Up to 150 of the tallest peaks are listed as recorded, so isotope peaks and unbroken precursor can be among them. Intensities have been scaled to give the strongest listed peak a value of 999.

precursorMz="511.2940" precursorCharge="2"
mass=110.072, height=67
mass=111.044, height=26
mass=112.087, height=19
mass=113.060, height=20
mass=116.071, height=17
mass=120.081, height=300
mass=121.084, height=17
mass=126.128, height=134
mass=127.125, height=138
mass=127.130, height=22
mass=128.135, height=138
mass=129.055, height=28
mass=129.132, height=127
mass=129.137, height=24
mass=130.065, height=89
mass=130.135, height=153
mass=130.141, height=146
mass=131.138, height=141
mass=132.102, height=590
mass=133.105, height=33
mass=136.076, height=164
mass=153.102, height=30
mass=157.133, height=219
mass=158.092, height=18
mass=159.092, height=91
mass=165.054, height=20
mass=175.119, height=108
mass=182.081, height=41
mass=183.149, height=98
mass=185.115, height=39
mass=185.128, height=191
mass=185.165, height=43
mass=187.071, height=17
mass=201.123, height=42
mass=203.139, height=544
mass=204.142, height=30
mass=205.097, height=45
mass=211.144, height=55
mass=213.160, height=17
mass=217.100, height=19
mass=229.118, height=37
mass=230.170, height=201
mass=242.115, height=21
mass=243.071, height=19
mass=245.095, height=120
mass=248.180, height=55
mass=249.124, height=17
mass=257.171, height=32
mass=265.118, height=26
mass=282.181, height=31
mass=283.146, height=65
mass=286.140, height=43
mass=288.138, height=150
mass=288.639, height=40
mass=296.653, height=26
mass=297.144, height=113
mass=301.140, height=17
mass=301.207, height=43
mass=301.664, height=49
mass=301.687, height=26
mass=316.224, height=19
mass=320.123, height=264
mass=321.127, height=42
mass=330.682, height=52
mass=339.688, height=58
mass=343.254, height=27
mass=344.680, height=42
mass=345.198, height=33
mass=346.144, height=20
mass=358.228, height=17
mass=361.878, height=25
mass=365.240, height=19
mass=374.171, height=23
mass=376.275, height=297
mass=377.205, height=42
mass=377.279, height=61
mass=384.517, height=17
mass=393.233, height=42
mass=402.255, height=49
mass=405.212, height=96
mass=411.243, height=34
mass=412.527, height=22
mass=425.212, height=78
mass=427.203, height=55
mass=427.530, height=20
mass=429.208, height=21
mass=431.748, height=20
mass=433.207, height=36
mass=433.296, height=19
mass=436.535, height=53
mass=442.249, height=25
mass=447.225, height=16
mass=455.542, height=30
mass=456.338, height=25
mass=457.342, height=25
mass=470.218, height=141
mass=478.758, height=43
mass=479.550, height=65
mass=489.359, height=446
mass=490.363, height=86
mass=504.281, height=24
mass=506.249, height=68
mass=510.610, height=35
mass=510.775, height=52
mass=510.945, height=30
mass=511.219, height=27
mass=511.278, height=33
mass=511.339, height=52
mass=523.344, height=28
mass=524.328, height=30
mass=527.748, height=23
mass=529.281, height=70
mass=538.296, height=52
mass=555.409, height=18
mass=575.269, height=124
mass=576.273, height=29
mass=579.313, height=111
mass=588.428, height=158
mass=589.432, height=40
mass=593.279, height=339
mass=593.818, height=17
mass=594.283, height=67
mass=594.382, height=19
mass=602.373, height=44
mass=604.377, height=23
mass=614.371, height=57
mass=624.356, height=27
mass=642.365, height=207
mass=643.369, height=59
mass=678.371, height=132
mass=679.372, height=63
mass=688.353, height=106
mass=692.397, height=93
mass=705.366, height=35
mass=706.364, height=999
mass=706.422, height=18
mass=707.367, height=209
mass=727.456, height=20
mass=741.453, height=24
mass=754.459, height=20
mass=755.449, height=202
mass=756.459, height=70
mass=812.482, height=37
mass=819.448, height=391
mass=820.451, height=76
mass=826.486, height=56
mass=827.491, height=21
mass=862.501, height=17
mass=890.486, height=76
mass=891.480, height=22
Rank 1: (tmt)-M(ox)ESILAL
Chance of being right: 99%
Elemental formula: C42[13C]4H81N8[15N]O14S | Error: +0.6 ppm | Matched intensity: 50% | Cleavages seen: 6 of 6 | Peptide ends: one end was not made by the enzyme | Stretches of unproven order: none
Identified fragments:
126.128,reporter
127.125,reporter
127.130,reporter
128.135,reporter
129.132,reporter
129.137,reporter
130.135,reporter
130.141,reporter
131.138,reporter
132.102,y1
133.105,y1 13C
185.128,y2-H2O
203.139,y2
204.142,y2 13C
230.170,cleaved tag
316.224,y3
377.205,b1
442.249,b2-CH4SO
506.249,b2
529.281,b3-CH4SO
575.269,b3-H2O
576.273,b3-H2O 13C
593.279,b3
594.283,b3 13C
642.365,b4-CH4SO
643.369,b4-CH4SO 13C
678.371,a4
679.372,a4 13C
688.353,b4-H2O
706.364,b4
707.367,b4 13C
755.449,b5-CH4SO
756.459,b5-CH4SO 13C
819.448,b5
820.451,b5 13C
826.486,b6-CH4SO
827.491,b6-CH4SO 13C
890.486,b6

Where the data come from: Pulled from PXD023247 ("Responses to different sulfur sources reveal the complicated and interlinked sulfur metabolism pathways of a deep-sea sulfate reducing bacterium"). Species sampled: Oceanidesulfovibrio marinus. Experimental condition: run type: fraction series; strain: CS1; material: cells. Peptides were produced with trypsin as the protease. The mass spectrometer used was Q Exactive Plus, with HCD as the fragmentation method.